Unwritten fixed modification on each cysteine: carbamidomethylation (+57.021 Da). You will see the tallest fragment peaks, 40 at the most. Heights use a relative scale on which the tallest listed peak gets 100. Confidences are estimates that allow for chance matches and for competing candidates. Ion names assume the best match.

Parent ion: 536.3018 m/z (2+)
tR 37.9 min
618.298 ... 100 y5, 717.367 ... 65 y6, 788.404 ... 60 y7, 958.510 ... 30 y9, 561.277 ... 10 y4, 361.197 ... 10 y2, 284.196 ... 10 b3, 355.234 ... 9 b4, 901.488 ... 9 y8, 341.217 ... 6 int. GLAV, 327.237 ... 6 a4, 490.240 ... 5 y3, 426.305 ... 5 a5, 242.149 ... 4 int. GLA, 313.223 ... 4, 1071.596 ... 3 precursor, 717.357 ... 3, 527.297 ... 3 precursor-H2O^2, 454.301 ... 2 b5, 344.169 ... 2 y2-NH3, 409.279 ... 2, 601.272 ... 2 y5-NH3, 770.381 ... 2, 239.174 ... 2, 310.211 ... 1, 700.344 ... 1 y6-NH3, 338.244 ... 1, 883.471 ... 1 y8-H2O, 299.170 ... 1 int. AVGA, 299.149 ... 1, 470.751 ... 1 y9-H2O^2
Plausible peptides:
1) IGLAVGAEWR (confidence 99%)
Modified residues: none
Elemental formula: C49H78N14O13
Calculated mass: 1070.5873 Da
Precursor error: +1.6 ppm
Share of listed intensity explained: 96%
Bond coverage: 8 of 9
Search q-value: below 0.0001
Protein's organism: Caulobacter vibrioides
Neutral mass: 1070.589 Da

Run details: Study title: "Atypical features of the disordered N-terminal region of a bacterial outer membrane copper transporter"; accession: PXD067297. Organism(s): Caulobacter vibrioides NA1000. Conditions of this sample: strain: NA1000; medium: PYE. The digesting enzyme was trypsin. MS used: timsTOF Pro.